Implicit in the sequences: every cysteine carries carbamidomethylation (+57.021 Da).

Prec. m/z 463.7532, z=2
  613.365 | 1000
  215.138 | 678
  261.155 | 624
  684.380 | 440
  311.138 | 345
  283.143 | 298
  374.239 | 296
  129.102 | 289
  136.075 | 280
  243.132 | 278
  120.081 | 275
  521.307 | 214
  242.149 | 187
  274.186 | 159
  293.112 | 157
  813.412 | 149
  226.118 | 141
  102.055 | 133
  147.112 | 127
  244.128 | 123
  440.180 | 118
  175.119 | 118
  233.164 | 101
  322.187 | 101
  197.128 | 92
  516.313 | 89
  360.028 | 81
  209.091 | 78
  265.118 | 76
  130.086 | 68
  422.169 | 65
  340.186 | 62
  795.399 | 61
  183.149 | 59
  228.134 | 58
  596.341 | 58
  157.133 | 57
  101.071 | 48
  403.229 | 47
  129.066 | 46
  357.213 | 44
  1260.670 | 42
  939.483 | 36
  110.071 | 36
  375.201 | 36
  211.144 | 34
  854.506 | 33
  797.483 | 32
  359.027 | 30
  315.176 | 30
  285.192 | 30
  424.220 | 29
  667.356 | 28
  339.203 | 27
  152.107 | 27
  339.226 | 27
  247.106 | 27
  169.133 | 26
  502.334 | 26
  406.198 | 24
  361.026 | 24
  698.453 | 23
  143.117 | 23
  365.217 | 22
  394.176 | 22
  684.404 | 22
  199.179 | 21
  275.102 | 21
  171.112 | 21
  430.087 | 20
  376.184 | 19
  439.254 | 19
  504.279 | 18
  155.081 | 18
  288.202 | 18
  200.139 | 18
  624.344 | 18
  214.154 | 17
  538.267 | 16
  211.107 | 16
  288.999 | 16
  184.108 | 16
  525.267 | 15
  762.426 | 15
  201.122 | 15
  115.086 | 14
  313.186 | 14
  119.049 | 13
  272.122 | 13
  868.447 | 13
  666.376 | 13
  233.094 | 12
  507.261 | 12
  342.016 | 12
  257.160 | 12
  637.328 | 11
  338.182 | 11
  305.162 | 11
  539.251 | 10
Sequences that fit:
- LEYFINK (confidence 99%)
Calculated mass: 925.4909 Da | Mass error: +1.0 ppm | Explained intensity: 55% | Source protein: Ryanodine receptor 2 (Ryr2, E9Q401) | Residues: 2716-2722
Fragment annotation: imm. E = 102.055 | imm. F = 120.081 | y1-H2O = 129.102 | y1-NH3 = 130.086 | imm. Y = 136.075 | y1 = 147.112 | int. IN-CO = 200.139 | a2 = 215.138 | int. IN = 228.134 | b2 = 243.132 | y2-NH3 = 244.128 | y2 = 261.155 | int. EY-CO = 265.118 | int. EY-H2O = 275.102 | int. YF-CO = 283.143 | int. EY = 293.112 | int. YF = 311.138 | y3-NH3 = 357.213 | y3 = 374.239 | int. FIN = 375.201 | b3 = 406.198 | int. EYF-H2O = 422.169 | int. YFI = 424.220 | int. EYF = 440.180 | y4-NH3 = 504.279 | y4 = 521.307 | int. YFIN = 538.267 | y6-H2O = 795.399 | y6 = 813.412

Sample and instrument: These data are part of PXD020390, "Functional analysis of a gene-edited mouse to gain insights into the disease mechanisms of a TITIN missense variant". The sample was sourced from Mus musculus. The sample: material: heart. Proteins were digested with trypsin. Mass spectrometer: Q Exactive.